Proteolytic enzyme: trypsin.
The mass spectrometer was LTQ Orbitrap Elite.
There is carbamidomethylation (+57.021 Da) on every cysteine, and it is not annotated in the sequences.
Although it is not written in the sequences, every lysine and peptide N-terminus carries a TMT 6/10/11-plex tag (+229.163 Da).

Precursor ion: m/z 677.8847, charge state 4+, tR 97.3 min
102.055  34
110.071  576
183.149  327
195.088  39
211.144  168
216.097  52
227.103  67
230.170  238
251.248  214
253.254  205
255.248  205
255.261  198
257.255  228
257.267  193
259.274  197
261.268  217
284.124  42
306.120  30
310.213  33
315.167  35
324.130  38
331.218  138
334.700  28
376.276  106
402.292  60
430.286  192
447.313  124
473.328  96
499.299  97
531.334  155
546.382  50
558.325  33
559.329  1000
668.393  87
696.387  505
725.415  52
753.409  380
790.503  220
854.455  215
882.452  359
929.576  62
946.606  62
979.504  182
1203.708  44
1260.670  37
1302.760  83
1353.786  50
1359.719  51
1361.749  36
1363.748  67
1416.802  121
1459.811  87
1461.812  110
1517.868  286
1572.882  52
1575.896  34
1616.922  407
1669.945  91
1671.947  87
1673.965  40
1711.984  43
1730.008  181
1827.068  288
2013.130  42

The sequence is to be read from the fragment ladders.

Charge 4+ and m/z 677.8847 put the neutral mass of the precursor at 2707.510 Da.

The y ions, taken from the C-terminus, build up from water plus a proton (19.018):
y1 376.276: +357.258 = K(+229.16)
y2 447.313: +71.037 = A
y3 546.382: +99.069 = V
y5 790.503: +244.121 = a gap consistent with F + P, or L/I + M
y6 946.606: +156.103 = R
y8 1203.708: +257.102 = a gap consistent with A + W, or C(+57.02) + P, or E + Q
y 1517.868: +314.160 = a gap of unknown composition
y 1616.922: +99.054 = V
y 1730.008: +113.086 = L/I
y 1827.068: +97.060 = P
y 2013.130: +186.062 = a gap consistent with W, or A + D, or E + G
Beyond the last y ion, up to the whole peptide (MH+): 695.39 = a gap of unknown composition

b ladder from the N-terminus, baseline proton = 1.007:
b1 331.218: +330.211 = T with the terminal +229.16
b2 430.286: +99.068 = V
b3 559.329: +129.043 = E
b4 696.387: +137.058 = H
b5 753.409: +57.022 = G
b6 882.452: +129.043 = E
b7 979.504: +97.052 = P

These singly charged ions give only part of the sequence: TVEHGEPLV{314.160}{257.102}R{244.121}VAK. Leu and Ile weigh the same, so both are written L.

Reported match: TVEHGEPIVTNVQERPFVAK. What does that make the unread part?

Gap 314.160 -> TNV (314.159)
Gap 257.102 -> QE (257.101)
Gap 244.121 -> PF (244.121)
Peptide mass: 2707.506 Da (calculated).

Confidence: 99%
What each peak is:
102.06,imm. E
110.07,imm. H
183.15,int. PI-CO
195.09,int. HG
211.14,int. PI
216.10,int. TN
227.10,int. EP
230.17,tag ion
284.12,int. GEP
306.12,int. EHG-H2O
310.21,int. PIV
315.17,int. VTN
324.13,int. EHG
331.22,b(1)
376.28,y(1)
402.29,a(2)
430.29,b(2)
447.31,y(2)
531.33,a(3)
546.38,y(3)
559.33,b(3)
668.39,a(4)
696.39,b(4)
725.42,a(5)
753.41,b(5)
790.50,y(5)
854.46,a(6)
882.45,b(6)
929.58,y(6)-NH3
946.61,y(6)
979.50,b(7)
1203.71,y(8)
1517.87,y(11)
1616.92,y(12)
1730.01,y(13)
1827.07,y(14)
2013.13,y(16)